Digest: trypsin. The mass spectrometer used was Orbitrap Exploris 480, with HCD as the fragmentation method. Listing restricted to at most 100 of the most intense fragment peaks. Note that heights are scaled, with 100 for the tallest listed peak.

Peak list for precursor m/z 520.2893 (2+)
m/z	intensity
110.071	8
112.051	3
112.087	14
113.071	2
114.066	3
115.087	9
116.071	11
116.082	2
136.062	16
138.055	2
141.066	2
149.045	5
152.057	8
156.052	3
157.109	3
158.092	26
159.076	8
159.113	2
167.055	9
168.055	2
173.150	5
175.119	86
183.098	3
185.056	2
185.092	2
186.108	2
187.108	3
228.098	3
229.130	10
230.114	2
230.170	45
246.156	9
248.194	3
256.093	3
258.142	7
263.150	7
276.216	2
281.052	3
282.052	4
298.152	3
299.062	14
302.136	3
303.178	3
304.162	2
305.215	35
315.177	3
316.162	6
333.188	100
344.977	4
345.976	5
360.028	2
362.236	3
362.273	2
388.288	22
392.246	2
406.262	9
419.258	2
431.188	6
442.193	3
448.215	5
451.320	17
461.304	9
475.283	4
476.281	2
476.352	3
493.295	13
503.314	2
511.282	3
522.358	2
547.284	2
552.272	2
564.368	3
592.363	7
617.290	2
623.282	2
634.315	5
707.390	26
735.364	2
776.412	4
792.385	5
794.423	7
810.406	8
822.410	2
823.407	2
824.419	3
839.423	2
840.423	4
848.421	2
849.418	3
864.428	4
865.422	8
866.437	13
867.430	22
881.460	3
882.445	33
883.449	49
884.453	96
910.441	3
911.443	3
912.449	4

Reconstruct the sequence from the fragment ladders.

In neutral form, the 2+ precursor at m/z 520.2893 has a mass of 1038.564 Da.

y series | from C-terminus | start H2O + H+ (19.018):
y1 175.119: +156.101 = R
y2 246.156: +71.037 = A
y3 333.188: +87.032 = S
y4 448.215: +115.027 = D
y5 547.284: +99.069 = V
y6 634.315: +87.031 = S
Last y -> MH+ (whole peptide): 405.26 = T with the terminal +304.21

Beginning at a proton (1.007), read the b ions from the N-terminus:
b1 406.262: +405.255 = T with the terminal +304.21
b2 493.295: +87.033 = S
b3 592.363: +99.068 = V
b4 707.390: +115.027 = D
b5 794.423: +87.033 = S
From the last b ion to the whole peptide (MH+ - H2O): 227.14 = a gap consistent with A + R, or L/I + N, or Q + V

The spectrum matches (tmtpro)-TSVDSAR, whose calculated mass is 1038.563 Da.

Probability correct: 0.99
Peak identities: [(175.119, "y1"), (246.156, "y2"), (333.188, "y3"), (448.215, "y4"), (547.284, "y5"), (634.315, "y6"), (406.262, "b1"), (493.295, "b2"), (592.363, "b3"), (707.390, "b4"), (794.423, "b5"), (157.109, "y1-H2O"), (158.092, "y1-NH3"), (229.130, "y2-NH3"), (315.177, "y3-H2O"), (316.162, "y3-NH3"), (431.188, "y4-NH3"), (617.290, "y6-NH3"), (475.283, "b2-H2O"), (776.412, "b5-H2O"), (564.368, "a3"), (511.282, "p-H2O++"), (302.136, "SVD internal"), (112.087, "imm. R-NH3"), (305.215, "cleaved tag")]